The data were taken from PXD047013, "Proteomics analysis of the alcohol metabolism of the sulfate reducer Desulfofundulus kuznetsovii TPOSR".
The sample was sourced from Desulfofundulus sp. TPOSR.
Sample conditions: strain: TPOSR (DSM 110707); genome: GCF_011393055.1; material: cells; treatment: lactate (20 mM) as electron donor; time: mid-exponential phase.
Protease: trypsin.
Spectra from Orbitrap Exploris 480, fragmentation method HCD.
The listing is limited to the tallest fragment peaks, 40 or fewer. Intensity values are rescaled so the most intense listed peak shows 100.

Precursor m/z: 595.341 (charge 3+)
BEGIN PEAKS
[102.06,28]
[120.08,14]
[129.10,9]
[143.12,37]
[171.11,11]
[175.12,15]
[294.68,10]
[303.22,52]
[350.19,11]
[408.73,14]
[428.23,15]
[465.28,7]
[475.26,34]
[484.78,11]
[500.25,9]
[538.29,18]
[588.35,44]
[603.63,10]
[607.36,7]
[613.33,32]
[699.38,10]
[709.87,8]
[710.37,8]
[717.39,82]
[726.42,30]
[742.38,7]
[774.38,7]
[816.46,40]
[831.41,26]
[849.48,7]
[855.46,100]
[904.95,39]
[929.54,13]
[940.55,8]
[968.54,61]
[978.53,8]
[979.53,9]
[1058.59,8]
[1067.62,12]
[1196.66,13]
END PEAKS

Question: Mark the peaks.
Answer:
b7 855.46
y6 717.39
b8 968.54
y2 303.22
y5 588.35
y7 816.46
int LG-CO 143.12
y4 475.26
b5 613.33
b6 726.42
Imm-E 102.06
y1 175.12
b7++ 428.23
y7++ 408.73
y8 929.54
b10 1196.66
b9 1067.62
int LG 171.11
b8++ 484.78
y6-H2O++ 350.19
y6-H2O 699.38
y5++ 294.68
b4 500.25
a8 940.55
y9 1058.59
y8++ 465.28

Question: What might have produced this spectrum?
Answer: LRDDLLELVELGDKR (fairly high, 90%)